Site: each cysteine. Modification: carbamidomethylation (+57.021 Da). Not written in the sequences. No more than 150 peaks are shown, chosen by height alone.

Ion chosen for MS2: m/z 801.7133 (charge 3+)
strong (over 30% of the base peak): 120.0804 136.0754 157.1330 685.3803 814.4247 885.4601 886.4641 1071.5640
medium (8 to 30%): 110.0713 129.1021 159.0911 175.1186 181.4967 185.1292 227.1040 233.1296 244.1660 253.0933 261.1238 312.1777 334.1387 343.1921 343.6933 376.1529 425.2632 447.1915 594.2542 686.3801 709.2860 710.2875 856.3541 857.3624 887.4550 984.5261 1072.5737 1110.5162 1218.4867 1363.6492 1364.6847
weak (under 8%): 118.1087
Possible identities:
* AIPYDAFDFYESVAEPYIHR: 99%
PTMs: none
Formula: C114H155N25O33
Calculated monoisotopic mass: 2402.1219 Da
Explained intensity: 78%
Backbone bonds with an ion: 10 of 19
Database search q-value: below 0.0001
Species: Toxoplasma gondii
Measured neutral mass: 2402.118 Da
Residues the ladder does not order: A1-I2, P3-F9, Y10-E11, P16-Y17
What each peak is:
175.1186,y1
312.1777,y2
425.2632,y3
685.3803,y5
343.1921,y5(2+)
814.4247,y6
885.4601,y7
984.5261,y8
1071.5640,y9
1363.6492,y11
185.1292,b2
157.1330,a2
227.1040,int(EP)
233.1296,int(PY-CO)
261.1238,int(PY)
334.1387,int(DAF)
376.1529,int(PYD)
447.1915,int(PYDA)
594.2542,int(PYDAF)
709.2860,int(PYDAFD)
110.0713,Imm-H
120.0804,Imm-F
136.0754,Imm-Y
686.3801,y5 M+1
710.2875,int(PYDAFD) M+1
886.4641,y7 M+1
1072.5737,y9 M+1

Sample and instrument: Taxonomy: Toxoplasma gondii ME49. Sample conditions: strain: ME49; extract: in-gel tryptic digest. The proteins had been digested by trypsin. Acquisition was done on Orbitrap Eclipse.